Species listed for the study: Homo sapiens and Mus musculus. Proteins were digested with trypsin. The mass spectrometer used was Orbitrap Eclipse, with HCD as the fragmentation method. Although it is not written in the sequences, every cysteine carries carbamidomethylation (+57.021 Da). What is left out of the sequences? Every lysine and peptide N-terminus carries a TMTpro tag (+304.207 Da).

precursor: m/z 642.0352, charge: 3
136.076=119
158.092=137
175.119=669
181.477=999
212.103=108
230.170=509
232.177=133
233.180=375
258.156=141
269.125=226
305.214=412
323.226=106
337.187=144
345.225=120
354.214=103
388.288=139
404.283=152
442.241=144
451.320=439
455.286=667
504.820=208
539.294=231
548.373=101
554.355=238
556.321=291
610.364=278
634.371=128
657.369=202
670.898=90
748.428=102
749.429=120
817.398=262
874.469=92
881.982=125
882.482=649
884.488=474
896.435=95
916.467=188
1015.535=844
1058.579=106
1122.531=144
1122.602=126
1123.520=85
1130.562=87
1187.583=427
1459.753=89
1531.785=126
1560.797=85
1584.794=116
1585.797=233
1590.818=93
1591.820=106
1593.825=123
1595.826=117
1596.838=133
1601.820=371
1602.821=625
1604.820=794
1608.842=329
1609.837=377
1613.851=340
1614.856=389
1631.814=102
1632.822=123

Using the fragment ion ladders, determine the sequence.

The precursor, m/z 642.0352 with charge state 3+, has neutral mass 1923.084 Da.

The y ions, taken from the C-terminus, build up from water plus a proton (19.018):
y1 175.119: +156.101 = R
y3 345.225: +170.106 = a gap that could be A + V, or G + L/I
y5 556.321: +211.096 = a gap that could be N + P
y6 657.369: +101.048 = T
y7 817.398: +160.029 = C(+57.02)
y8 916.467: +99.069 = V
y9 1015.535: +99.068 = V
y10 1130.562: +115.027 = D
y11 1187.583: +57.021 = G
Delta mass, final y ion to intact peptide (MH+): 736.51 = K(+304.21) with the terminal +304.21

Sequence with mass gaps: KGDVVCT[211.096][170.106]R.

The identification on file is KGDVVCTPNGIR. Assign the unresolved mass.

211.096 = PN (calculated 211.096)
170.106 = GI (calculated 170.106)
Its calculated mass is 1923.086 Da, and the precursor gives 1923.084.

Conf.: high, 99%
Assignments: 175.119 = y1, 345.225 = y3, 556.321 = y5, 657.369 = y6, 817.398 = y7, 916.467 = y8, 1015.535 = y9, 1130.562 = y10, 1187.583 = y11, 455.286 = b3++, 504.820 = b4++, 554.355 = b5++, 634.371 = b6++, 158.092 = y1-NH3, 442.241 = y4-NH3, 539.294 = y5-NH3, 269.125 = int(PNG), 305.214 = cleaved tag